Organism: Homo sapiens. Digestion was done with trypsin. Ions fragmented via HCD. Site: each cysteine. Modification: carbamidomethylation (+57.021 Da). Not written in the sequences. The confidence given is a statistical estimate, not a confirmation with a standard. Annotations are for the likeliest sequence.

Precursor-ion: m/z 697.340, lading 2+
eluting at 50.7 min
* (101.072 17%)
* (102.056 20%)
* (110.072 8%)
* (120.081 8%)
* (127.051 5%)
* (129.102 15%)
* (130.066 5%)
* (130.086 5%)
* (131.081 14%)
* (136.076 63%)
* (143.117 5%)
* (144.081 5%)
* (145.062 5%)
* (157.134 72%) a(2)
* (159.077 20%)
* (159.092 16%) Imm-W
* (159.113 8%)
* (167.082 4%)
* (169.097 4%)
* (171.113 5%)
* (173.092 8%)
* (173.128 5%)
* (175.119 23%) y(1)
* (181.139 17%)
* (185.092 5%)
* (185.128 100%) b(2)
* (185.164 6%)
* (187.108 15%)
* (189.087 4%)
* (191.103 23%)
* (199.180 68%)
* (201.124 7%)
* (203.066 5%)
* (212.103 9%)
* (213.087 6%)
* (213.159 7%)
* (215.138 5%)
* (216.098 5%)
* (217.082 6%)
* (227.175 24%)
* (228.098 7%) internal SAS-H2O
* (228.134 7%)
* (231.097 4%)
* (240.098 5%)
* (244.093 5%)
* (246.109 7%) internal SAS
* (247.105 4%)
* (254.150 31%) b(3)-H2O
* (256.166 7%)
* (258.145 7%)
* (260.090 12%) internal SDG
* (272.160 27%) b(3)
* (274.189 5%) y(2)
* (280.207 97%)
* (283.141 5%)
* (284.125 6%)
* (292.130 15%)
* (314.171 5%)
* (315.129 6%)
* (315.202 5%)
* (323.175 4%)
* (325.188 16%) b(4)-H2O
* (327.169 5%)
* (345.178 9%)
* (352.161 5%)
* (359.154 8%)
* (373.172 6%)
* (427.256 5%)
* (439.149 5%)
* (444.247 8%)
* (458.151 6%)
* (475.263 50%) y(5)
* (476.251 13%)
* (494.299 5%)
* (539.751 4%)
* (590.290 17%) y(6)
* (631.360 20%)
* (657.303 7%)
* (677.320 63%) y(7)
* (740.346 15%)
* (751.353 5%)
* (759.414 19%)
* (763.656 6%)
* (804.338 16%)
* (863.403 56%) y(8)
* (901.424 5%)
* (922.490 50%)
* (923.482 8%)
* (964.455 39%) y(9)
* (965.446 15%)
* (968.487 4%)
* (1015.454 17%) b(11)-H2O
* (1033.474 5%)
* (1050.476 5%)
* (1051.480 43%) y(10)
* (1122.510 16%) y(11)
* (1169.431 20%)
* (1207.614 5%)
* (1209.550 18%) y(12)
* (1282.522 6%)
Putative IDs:
* LASASTWSDGGSVR	secure, 99%
Formula: C58H92N18O22; Calculated mass: 1392.6634 Da; Share of listed intensity explained: 41%; Bond coverage: 10 of 13; Protein: Trinucleotide repeat-containing gene 6B protein (TNRC6B, Q9UPQ9); Location: 1632-1645; Organism: Homo sapiens; Measured neutral mass: 1392.665 Da